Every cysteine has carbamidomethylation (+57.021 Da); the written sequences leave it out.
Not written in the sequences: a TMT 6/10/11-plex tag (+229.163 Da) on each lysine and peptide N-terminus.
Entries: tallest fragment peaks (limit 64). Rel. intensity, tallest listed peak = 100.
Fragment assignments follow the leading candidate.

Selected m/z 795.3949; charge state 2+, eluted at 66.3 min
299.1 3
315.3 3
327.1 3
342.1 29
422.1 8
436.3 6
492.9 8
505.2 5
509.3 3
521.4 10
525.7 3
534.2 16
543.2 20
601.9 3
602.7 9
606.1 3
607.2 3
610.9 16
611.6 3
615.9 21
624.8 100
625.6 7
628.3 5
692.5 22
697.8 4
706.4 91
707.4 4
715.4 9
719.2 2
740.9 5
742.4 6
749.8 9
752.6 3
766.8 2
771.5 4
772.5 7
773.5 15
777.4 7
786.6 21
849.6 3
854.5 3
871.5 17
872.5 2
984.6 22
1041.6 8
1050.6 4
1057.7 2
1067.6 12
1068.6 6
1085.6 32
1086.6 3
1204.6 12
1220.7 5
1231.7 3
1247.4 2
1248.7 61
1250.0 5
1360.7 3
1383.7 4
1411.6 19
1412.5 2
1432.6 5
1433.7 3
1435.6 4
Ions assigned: y2 +YC (342.1), y3 +Y (505.2), y4 +T (606.1), b3 +LRE (628.3), b4 +N (742.4), b5 +E (871.5), b6 +L (984.6), b6++ (492.9), b7 +T (1085.6), b7++ (543.2), b8 +Y (1248.7), b9 +Y (1411.6), b9++ (706.4), b5-NH3 (854.5), b7-H2O (1067.6), b8-NH3 (1231.7), a1 (315.3), a7 (1057.7), a8 (1220.7), prec-H2O++ (786.6), b5 M+1 (872.5), b7 M+1 (1086.6), b9 M+1 (1412.5)
Best candidate: LRENELTYYC (confidence 0.99)
Mods: only the fixed ones; Formula: C67[13C]4H109N16[15N]O22S; Calculated mass: 1588.7758 Da; Precursor mass error: -0.4 ppm; Matched intensity: 51%; Backbone bonds with an ion: 7 of 9; Measured neutral mass: 1588.775 Da

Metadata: The sample material stems from Homo sapiens. Sample conditions: fraction: 18. The proteins had been digested by trypsin. Instrument and fragmentation method: Orbitrap Fusion Lumos, CID. Expect fragment mass errors of up to 0.5 m/z.